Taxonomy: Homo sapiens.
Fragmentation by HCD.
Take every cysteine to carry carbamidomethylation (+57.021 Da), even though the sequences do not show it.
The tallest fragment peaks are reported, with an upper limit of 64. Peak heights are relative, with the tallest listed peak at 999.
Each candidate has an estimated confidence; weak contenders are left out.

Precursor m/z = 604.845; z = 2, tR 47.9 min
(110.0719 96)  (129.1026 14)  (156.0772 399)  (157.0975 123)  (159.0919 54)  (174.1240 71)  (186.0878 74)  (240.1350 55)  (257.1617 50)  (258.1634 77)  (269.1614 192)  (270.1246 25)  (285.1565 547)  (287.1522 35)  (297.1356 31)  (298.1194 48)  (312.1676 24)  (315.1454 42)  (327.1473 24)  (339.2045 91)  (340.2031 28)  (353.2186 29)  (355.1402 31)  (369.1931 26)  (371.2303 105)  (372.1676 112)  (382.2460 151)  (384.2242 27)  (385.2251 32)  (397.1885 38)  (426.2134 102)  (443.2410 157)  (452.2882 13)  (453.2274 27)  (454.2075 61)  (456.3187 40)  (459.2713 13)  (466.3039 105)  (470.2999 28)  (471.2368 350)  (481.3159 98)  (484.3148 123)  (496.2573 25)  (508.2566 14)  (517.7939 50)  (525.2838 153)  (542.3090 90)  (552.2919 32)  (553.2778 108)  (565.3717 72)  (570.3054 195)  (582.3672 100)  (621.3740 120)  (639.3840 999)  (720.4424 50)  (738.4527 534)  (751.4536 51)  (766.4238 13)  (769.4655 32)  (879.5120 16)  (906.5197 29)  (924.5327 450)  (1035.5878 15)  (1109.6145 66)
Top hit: VGQWVGTVLLH
Reliability: almost certain, 99%
Elemental formula: C57H89N15O14; Monoisotopic mass: 1207.6713 Da; Explained intensity: 79%; Protein's organism: Homo sapiens; Precursor neutral mass: 1207.675 Da
Fragment annotation: y6 at 639.3840; b3 at 285.1565; y7 at 738.4527; y8 at 924.5327; y1 at 156.0772; b4 at 471.2368; b5 at 570.3054; y2 at 269.1614; a4 at 443.2410; y3 at 382.2460; b2 at 157.0975; y6-18 at 621.3740; internal GQW at 372.1676; b5-17 at 553.2778; internal GTVL at 371.2303; y5 at 582.3672; y4 at 481.3159; immonium H at 110.0719; a5 at 542.3090; internal GQ at 186.0878; y10 at 1109.6145; b4-17 at 454.2075; immonium W at 159.0919; y7-18 at 720.4424; a3 at 257.1617; y9-18^2 at 517.7939; internal QW at 315.1454; internal QW-28 at 287.1522; b5-18 at 552.2919; y8-18 at 906.5197; b4-18 at 453.2274; a2 at 129.1026